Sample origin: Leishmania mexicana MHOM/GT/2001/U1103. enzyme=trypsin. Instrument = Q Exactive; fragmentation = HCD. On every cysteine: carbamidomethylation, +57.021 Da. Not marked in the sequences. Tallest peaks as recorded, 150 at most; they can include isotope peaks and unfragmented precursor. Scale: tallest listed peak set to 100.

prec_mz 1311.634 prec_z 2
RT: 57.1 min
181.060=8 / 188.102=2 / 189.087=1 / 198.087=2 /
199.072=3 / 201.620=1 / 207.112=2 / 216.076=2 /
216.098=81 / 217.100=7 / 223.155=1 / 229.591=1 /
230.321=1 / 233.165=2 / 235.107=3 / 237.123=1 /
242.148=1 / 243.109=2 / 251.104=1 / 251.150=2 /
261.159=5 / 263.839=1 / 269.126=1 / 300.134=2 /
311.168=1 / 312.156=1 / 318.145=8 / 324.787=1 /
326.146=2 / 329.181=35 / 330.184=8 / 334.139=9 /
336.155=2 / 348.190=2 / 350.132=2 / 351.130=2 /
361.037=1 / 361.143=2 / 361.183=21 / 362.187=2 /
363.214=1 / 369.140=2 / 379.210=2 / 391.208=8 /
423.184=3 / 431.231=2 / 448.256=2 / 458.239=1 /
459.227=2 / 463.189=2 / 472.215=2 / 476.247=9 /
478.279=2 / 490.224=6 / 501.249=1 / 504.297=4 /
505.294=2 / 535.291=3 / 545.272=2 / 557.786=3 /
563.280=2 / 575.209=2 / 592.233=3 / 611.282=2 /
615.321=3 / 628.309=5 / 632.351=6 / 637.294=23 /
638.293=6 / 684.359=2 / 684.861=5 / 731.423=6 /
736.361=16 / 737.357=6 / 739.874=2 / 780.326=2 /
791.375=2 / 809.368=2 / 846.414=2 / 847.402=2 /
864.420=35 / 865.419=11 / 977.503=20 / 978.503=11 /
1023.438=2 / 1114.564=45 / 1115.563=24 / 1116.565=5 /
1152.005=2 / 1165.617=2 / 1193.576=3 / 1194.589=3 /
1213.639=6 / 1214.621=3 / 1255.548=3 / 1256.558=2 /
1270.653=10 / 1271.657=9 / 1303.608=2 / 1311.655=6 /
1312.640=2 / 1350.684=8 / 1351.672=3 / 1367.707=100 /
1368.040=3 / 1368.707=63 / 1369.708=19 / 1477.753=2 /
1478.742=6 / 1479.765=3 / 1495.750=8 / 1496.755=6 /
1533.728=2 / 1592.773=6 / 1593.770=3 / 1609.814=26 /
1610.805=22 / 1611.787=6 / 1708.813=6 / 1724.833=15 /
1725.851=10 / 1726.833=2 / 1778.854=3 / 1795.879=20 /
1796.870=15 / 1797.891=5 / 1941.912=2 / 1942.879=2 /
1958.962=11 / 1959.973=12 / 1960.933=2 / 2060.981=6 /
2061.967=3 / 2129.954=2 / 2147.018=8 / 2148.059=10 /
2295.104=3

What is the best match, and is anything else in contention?
SQIFSTYADNQPGVHIQVFEGER
Posterior probability: 99%

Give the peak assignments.
ion	m/z
a2	188.102
internal ST	189.087
b2-H2O	198.087
b2-NH3	199.072
internal FS-CO	207.112
b2	216.098
b2+i	217.100
internal HI-CO	223.155
internal IF-CO	233.165
internal FS	235.107
internal QI	242.148
internal NQ	243.109
internal HI	251.150
internal IF	261.159
b3-H2O	311.168
b3-NH3	312.156
internal FST-H2O	318.145
b3	329.181
b3+i	330.184
internal FEG	334.139
internal FST	336.155
internal IFS	348.190
internal YAD	350.132
y3	361.183
y3+i	362.187
internal HIQ	379.210
internal PGVH	391.208
internal STYA	423.184
a4	448.256
b4-H2O	458.239
b4-NH3	459.227
y4-H2O	472.215
b4	476.247
internal VHIQ	478.279
y4	490.224
a5	535.291
b5-H2O	545.272
b5	563.280
internal PGVHIQ	632.351
y5	637.294
y5+i	638.293
y12²⁺	684.359
y6	736.361
y13-NH3²⁺	739.874
y7-H2O	846.414
y7-NH3	847.402
y7	864.420
y7+i	865.419
y8	977.503
y8+i	978.503
y9	1114.564
y9+i	1115.563
y9+2i	1116.565
y10	1213.639
b11	1255.548
b11+i	1256.558
y11	1270.653
y11+i	1271.657
y12-NH3	1350.684
y12	1367.707
y12+i	1368.707
y12+2i	1369.708
y13-H2O	1477.753
y13-NH3	1478.742
y13	1495.750
y13+i	1496.755
y14-NH3	1592.773
y14-NH3+i	1593.770
y14	1609.814
y14+i	1610.805
y15	1724.833
y15+i	1725.851
y16-NH3	1778.854
y16	1795.879
y16+i	1796.870
y17-NH3	1941.912
y19	2147.018

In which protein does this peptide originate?
Heat shock 70 kDa protein (LMXM_28_2770, E9B099), residues 428 to 450.